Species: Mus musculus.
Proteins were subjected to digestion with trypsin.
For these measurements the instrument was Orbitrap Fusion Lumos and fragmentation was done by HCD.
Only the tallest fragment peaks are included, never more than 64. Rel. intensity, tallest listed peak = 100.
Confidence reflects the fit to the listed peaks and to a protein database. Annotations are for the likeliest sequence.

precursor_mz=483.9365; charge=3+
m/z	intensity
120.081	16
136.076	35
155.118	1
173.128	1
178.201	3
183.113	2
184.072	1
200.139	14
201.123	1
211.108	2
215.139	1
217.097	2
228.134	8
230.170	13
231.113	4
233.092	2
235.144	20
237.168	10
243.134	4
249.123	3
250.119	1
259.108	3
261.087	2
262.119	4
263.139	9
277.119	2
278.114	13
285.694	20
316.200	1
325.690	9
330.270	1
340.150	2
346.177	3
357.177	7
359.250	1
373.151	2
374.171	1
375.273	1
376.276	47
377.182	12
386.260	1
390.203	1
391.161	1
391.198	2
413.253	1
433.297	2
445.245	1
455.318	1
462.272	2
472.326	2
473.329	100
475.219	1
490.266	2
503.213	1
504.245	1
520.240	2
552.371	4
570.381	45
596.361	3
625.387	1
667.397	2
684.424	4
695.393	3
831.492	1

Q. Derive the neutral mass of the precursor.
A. That works out to 1448.788 Da: (m/z − 1.00728) × 3.

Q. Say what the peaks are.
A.
y1 376.276
y2 473.329
y2++ 237.168
y3 570.381
y3++ 285.694
y4 684.424
y5 831.492
b2 263.139
b3 377.182
b4 490.266
y1-NH3 359.250
y2-H2O 455.318
y3-H2O 552.371
y4-NH3 667.397
a2 235.144
a4 462.272
int NI-CO 200.139
int IE-CO 215.139
int NI 228.134
int IE 243.134
int EF-CO 249.123
int YN-CO 250.119
int EF-H2O 259.108
int FN 262.119
int EF 277.119
int YN 278.114
int NIE 357.177
int EFN-H2O 373.151
int IEF 390.203
int EFN 391.161
int YNI 391.198
int NIEF 504.245
int YNIE 520.240
imm(F) 120.081
imm(Y) 136.076
whole tag 230.170

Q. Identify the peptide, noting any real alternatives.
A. VYNIEFNPPK(+229.16)
ID confidence: 0.99

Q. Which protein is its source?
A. GTP:AMP phosphotransferase AK3, mitochondrial (Ak3, Q9WTP7), residues 137 to 146.

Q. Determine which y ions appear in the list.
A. y1, y2, y3, y4 and y5.

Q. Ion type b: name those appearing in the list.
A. b2, b3 and b4.

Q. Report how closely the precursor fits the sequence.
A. The theoretical value, m/z 483.9362, yields a relative error of +0.7 ppm.